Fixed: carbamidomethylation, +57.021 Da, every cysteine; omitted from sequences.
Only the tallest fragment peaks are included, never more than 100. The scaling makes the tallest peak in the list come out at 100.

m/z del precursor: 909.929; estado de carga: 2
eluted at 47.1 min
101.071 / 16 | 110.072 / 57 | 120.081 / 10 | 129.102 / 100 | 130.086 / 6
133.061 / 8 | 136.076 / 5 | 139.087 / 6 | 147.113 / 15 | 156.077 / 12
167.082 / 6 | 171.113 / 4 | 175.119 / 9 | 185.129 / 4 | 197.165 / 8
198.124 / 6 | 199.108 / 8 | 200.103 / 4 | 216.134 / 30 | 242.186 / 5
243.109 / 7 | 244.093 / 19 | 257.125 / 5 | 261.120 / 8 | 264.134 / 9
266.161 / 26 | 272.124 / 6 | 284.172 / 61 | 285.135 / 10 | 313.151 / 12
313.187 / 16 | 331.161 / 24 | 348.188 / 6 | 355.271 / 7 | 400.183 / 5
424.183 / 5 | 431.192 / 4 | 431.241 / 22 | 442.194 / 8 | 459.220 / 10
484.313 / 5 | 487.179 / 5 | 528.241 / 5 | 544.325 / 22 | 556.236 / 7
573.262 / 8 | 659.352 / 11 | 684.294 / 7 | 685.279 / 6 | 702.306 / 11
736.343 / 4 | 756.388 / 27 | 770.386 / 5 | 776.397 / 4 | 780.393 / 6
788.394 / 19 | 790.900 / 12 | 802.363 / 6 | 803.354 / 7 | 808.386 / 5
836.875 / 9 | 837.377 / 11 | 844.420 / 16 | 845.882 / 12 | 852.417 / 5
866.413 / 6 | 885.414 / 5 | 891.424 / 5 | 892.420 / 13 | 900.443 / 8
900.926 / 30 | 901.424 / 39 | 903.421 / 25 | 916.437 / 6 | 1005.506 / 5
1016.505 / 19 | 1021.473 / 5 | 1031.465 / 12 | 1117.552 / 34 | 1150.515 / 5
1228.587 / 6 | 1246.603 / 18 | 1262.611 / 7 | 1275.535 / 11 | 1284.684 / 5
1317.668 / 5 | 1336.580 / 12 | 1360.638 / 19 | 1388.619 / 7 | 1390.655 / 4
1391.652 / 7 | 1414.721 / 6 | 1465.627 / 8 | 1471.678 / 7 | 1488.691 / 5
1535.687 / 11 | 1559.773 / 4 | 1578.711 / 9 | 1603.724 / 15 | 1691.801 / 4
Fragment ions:
y1+ +K 147.113
y2+ +H 284.172
y3+ +F 431.241
y4+ +L 544.325
y5+ +D 659.352
y6+ +E 788.394
y7+ +D 903.421
y8+ +L 1016.505
y9+ +T 1117.552
y10+ +E 1246.603
y11+ +N 1360.638
y12+ +Q 1488.691
y13+ +D 1603.724
y13++ 802.363
y14++ +K 866.413
b2+ +SK 216.134
b3+ +D 331.161
b4+ +Q 459.220
b5+ +N 573.262
b6+ +E 702.306
b7+ +T 803.354
b8+ +L 916.437
b9+ +D 1031.465
b11+ +ED 1275.535
b12+ +L 1388.619
b13+ +F 1535.687
b14++ +H 836.875
y1-H2O+ 129.102
y1-NH3+ 130.086
y2-H2O+ 266.161
y6-H2O+ 770.386
y7-H2O+ 885.414
y10-H2O+ 1228.587
y12-NH3+ 1471.678
y12-NH3++ 736.343
b2-H2O+ 198.124
b2-NH3+ 199.108
b3-H2O+ 313.151
b4-NH3+ 442.194
b5-NH3+ 556.236
b6-H2O+ 684.294
b6-NH3+ 685.279
parent-H2O++ 900.926
parent-NH3++ 901.424
int(QN) 243.109
int(DQ) 244.093
int(FH) 285.135
int(DQNE) 487.179
Q immonium 101.071
H immonium 110.072
F immonium 120.081
b14++ isotope 837.377
Putative IDs:
- SKDQNETLDEDLFHK - 99%
Modified residues: none
Formula: C77H119N21O30
Matched intensity: 71%
Cleavages seen: 14 of 14
Taxon: Homo sapiens
Neutral mass: 1817.843 Da
Residues whose order the peaks leave open: none

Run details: Origin (species): Homo sapiens. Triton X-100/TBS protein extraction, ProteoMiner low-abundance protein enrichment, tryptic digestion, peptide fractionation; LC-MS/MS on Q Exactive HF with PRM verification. Sample conditions: material: bladder tissue; method: LC-MS/MS, Q Exactive HF. The protease used was trypsin. Fragmentation | HCD.